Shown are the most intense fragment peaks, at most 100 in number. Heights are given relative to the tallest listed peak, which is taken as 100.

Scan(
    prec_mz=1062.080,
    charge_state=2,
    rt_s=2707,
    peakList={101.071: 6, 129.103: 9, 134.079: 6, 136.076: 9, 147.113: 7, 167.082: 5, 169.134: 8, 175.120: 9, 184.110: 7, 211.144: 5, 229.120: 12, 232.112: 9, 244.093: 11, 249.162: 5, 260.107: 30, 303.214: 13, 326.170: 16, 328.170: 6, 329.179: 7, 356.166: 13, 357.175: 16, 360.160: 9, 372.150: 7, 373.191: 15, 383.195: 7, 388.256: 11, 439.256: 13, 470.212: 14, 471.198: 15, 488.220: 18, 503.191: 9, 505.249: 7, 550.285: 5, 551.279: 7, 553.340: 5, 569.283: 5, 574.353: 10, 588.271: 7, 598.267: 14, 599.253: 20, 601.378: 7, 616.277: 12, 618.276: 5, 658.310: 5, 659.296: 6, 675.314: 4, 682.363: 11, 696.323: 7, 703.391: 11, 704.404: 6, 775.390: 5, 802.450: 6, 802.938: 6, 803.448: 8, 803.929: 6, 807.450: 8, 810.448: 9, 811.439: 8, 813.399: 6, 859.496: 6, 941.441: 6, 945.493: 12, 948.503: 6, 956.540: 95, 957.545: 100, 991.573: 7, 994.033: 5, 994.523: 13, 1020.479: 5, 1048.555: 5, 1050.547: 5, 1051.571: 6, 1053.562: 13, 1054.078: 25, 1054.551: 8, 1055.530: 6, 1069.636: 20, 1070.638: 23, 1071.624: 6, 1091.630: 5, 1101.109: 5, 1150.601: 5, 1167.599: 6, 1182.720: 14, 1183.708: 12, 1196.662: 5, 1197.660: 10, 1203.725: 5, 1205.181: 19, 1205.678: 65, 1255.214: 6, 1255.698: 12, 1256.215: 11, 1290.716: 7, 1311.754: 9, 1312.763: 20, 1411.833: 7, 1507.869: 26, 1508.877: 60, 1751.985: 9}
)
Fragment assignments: a(1) = 101.07, y(1)-H2O = 129.10, y(1) = 147.11, a(2) = 232.11, b(2) = 260.11, internal PVE = 326.17, b(3)-NH3 = 356.17, internal IDQ = 357.18, internal MID = 360.16, b(3) = 373.19, internal PGVE = 383.20, y(3) = 388.26, internal PVEL = 439.26, b(4)-H2O = 470.21, b(4)-NH3 = 471.20, b(4) = 488.22, y(5) = 574.35, b(5)-H2O = 598.27, b(5)-NH3 = 599.25, b(5) = 616.28, y(6) = 703.39, y(8) = 859.50, b(8) = 941.44, y(9) = 956.54, y(9) M+1 = 957.55, precursor-NH3++ = 1053.56, y(10) = 1069.64, y(10) M+1 = 1070.64, b(10)-NH3 = 1150.60, b(10) = 1167.60, y(11) = 1182.72, y(12) = 1311.75, y(14) = 1507.87
Peptide: QMIDQPVELLPGVESVLQK
Estimated probability: 99%
Modified residues: none; Chemical formula: C94H159N23O30S; Calculated mass: 2122.1344 Da; Intensity explained: 49%; Bonds covered: 13 of 18; Order taken from the database: Q1-M2, P6-V7, G12-V13, S15-V16, L17-Q18

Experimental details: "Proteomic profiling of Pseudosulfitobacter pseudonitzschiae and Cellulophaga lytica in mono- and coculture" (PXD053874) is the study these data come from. The study covers Cellulophaga lytica and Pseudosulfitobacter pseudonitzschiae. Digestion protease: trypsin. Acquired on Orbitrap Exploris 480 with HCD.